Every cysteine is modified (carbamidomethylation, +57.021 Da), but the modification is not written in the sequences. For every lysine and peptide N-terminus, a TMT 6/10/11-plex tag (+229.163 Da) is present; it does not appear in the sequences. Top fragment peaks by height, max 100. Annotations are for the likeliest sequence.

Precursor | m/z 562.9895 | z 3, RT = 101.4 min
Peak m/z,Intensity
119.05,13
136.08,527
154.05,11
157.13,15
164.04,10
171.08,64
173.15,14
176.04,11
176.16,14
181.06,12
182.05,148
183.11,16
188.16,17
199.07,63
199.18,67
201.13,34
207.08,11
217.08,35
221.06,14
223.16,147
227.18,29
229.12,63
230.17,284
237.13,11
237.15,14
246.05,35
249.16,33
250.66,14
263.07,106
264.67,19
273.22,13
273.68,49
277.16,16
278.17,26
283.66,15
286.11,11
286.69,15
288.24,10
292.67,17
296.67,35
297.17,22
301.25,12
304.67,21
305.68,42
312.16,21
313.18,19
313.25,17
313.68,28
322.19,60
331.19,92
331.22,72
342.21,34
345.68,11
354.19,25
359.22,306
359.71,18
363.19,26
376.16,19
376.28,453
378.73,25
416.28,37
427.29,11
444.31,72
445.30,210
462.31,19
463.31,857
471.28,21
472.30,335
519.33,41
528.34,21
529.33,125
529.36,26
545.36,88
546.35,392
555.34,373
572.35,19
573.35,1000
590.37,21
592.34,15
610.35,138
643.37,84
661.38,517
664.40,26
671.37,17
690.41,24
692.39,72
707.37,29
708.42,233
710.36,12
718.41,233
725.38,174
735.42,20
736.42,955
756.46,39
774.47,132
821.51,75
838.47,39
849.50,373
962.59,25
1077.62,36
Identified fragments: y1 +K at 376.28, y2 +S at 463.31, y3 +M(ox) at 610.35, y3 2+ at 305.68, y4 +D at 725.38, y4 2+ at 363.19, y5 +L at 838.47, b1 +E at 359.22, b2 +L at 472.30, b3 +T at 573.35, b4 +Y at 736.42, b5 +L at 849.50, b6 +L at 962.59, b7 +D at 1077.62, y2-H2O at 445.30, y2-H2O 2+ at 223.16, y3-CH4SO at 546.35, y3-H2O at 592.34, y3-CH4SO 2+ at 273.68, y3-H2O 2+ at 296.67, y3-NH3 2+ at 297.17, y4-CH4SO at 661.38, y4-H2O at 707.37, y4-CH4SO 2+ at 331.19, y4-H2O 2+ at 354.19, y5-CH4SO at 774.47, b3-H2O at 555.34, b4-H2O at 718.41, a1 at 331.22, a2 at 444.31, a3 at 545.36, a4 at 708.42, a5 at 821.51, int LL-CO at 199.18, int LD-CO at 201.13, int LL at 227.18, int LD at 229.12, int YL-CO at 249.16, int DM(ox) at 263.07, int YL at 277.16, int LLD at 342.21, int LDM(ox) at 376.16, Imm-Y at 136.08, intact tag at 230.17
Peptide call: ELTYLLDM(ox)SK, 99%
Mods: oxidation on M8
Elemental formula: C70[13C]8H129N13[15N]2O23S
Mass error: +8.9 ppm
Explained intensity: 85%
Backbone bonds with an ion: 9 of 9
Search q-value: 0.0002
Order not fixed by the main ion series: none

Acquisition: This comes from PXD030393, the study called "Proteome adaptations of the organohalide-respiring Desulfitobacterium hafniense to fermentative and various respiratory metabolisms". organism=Desulfitobacterium hafniense DCB-2. The sample: strain: DCB-2; material: cells; extract: OFF-Gel peptide fraction; fraction: 01. Proteolysis: trypsin. Tandem mass spectra were obtained on Orbitrap Fusion Lumos by means of HCD fragmentation.